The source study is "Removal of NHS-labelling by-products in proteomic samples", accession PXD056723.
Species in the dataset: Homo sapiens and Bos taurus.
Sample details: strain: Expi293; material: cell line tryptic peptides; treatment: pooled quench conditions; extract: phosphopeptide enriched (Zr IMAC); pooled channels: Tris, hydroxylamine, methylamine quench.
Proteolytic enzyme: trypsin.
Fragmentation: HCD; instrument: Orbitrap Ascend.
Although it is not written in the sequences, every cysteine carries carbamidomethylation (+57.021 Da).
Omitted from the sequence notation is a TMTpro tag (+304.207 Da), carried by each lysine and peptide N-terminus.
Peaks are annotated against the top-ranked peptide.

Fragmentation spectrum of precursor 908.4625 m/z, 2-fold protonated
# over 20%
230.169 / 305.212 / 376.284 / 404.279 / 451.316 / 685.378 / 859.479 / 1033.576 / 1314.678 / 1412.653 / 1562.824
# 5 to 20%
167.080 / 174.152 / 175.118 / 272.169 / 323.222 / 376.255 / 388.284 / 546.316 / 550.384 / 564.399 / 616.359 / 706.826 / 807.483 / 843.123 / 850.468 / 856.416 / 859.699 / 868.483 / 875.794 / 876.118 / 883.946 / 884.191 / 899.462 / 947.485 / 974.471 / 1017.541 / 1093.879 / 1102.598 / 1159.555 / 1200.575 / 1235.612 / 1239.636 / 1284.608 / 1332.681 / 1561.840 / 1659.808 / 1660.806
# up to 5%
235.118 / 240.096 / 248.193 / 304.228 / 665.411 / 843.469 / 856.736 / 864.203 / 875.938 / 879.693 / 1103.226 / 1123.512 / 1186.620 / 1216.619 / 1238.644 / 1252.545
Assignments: cleaved tag = 305.212, a1 = 376.284, b1 = 404.279, y1 = 451.316, y2 = 564.399, b3 = 616.359, b4-H3PO4 = 685.378, y9²⁺ = 706.826, y4 = 807.483, parent-H3PO4²⁺ = 859.479, parent-H2O²⁺ = 899.462, y6 = 1033.576, y7-H3PO4 = 1102.598, y7 = 1200.575, y9-H3PO4 = 1314.678, y9 = 1412.653
ID: VPDS[+79.9663]PENELK
Probability: 99%
Calculated mass: 1814.9312 Da
Matched intensity: 57%
Cleavages seen: 6 of 9
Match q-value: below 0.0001
Protein: InaD-like protein (PATJ, Q8NI35)
Position in protein: 519-528
Precursor neutral mass: 1814.910 Da